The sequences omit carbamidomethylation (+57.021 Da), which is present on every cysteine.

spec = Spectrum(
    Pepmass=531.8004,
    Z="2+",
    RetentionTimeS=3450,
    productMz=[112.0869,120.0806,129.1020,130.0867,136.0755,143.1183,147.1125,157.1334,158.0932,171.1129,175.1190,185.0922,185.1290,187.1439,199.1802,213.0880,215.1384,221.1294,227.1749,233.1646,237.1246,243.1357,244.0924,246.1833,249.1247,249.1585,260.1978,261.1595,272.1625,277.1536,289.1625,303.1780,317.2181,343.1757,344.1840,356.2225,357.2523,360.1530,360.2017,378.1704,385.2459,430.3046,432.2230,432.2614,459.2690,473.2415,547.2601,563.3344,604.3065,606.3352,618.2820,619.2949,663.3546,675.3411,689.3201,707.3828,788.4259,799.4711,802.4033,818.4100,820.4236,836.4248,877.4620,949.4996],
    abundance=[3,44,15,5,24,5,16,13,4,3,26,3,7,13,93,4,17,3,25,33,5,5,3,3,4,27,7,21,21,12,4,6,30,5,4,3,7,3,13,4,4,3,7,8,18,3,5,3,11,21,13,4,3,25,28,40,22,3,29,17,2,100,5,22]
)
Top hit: IIETFVANR
Assignment confidence: 99%
Mods: none
Elemental formula: C48H79N13O14
Monoisotopic mass: 1061.5869 Da
Error: -0.7 ppm
Intensity explained: 52%
Bond coverage: 8 of 8
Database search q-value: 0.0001
Protein: Sulfite reductase, beta subunit (Hemoprotein with two 4Fe-4S domains) (cysI, Q1LJI7)
Protein's organism: Cupriavidus metallidurans
Measured neutral mass: 1061.586 Da
Assigned peaks: 112.0869 imm. R-17; 120.0806 imm. F; 143.1183 VA-28 internal; 158.0932 y1-17; 171.1129 VA internal; 175.1190 y1; 199.1802 a2; 215.1384 IE-28 internal; 221.1294 TF-28 internal; 227.1749 b2; 243.1357 IE internal; 249.1247 TF internal; 289.1625 y2; 343.1757 y3-17; 344.1840 IET internal; 356.2225 b3; 360.2017 y3; 432.2230 FVAN internal; 459.2690 y4; 606.3352 y5; 707.3828 y6; 818.4100 y7-18; 836.4248 y7; 949.4996 y8

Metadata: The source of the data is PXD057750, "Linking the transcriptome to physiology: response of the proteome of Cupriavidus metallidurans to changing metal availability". Species sampled: Cupriavidus metallidurans CH34. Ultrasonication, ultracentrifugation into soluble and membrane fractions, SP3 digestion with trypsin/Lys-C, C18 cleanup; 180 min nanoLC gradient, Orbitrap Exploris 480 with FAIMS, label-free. Experimental condition: medium: Tris-buffered mineral salt medium with sodium gluconate. Proteins were subjected to digestion with trypsin. Instrument: Orbitrap Exploris 480; fragmentation: HCD.